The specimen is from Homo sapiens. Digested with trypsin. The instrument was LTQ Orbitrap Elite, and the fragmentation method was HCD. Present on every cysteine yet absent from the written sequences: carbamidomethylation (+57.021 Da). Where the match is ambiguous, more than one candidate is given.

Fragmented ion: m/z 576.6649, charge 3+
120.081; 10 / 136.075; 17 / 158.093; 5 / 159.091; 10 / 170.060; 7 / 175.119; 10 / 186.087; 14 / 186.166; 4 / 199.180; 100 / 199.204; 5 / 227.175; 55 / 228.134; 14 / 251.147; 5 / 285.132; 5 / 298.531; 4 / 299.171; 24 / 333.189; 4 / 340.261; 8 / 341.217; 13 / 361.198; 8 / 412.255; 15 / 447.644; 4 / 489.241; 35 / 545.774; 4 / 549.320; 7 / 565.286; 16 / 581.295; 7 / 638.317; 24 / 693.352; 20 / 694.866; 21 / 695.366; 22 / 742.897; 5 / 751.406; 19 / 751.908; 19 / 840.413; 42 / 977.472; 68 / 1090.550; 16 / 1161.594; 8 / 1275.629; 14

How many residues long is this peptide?
It has 14 residues.

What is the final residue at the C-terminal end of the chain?
R = arginine.

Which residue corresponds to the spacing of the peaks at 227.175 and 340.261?
gap=113.086; residue=leucine or isoleucine (L/I); residue mass=113.084

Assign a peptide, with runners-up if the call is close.
LLLLNAIHFQGFWR, 0.99

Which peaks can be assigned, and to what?
175.119 y1; 361.198 y2; 565.286 y4; 693.352 y5; 840.413 y6; 977.472 y7; 489.241 y7^2; 1090.550 y8; 545.774 y8^2; 1161.594 y9; 581.295 y9^2; 1275.629 y10; 638.317 y10^2; 694.866 y11^2; 751.406 y12^2; 227.175 b2; 340.261 b3; 158.093 y1-NH3; 742.897 y12-NH3^2; 199.180 a2; 186.087 internal-NA; 228.134 internal-LN; 285.132 internal-HF; 299.171 internal-LNA; 341.217 internal-LLN; 412.255 internal-LLNA; 120.081 imm F; 159.091 imm W; 695.366 y11^2 iso1; 751.908 y12^2 iso1

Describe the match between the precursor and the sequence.
Expected m/z 576.6630; deviation +3.3 ppm.